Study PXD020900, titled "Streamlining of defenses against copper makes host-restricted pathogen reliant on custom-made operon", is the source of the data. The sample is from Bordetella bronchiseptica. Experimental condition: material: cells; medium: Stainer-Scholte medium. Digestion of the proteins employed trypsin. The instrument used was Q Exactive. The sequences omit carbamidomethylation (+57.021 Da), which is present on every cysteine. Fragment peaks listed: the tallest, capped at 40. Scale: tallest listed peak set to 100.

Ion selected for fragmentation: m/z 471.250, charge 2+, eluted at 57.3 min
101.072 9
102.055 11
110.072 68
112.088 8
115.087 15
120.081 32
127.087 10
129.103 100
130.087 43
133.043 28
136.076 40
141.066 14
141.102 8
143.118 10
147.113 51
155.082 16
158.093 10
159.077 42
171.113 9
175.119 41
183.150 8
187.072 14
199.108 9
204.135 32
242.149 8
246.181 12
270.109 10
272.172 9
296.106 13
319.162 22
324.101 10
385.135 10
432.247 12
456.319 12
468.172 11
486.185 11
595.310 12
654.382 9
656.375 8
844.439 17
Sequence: PGDDTPIVK - 99%
Modifications: none
Elemental formula: C41H68N10O15
Cleavages seen: 7 of 8
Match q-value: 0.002
Protein: Elongation factor Tu (tuf1, Q79G84)
Protein positions: 164-172
Precursor neutral mass: 940.485 Da
Stretches of unproven order: P6-I7
Ion assignments:
129.10 → y1-18
147.11 → y1
130.09 → y1-17
844.44 → y8
155.08 → b2
246.18 → y2
456.32 → y4
486.19 → b5
468.17 → b5-18
385.14 → b4
127.09 → a2
270.11 → b3
654.38 → y6-18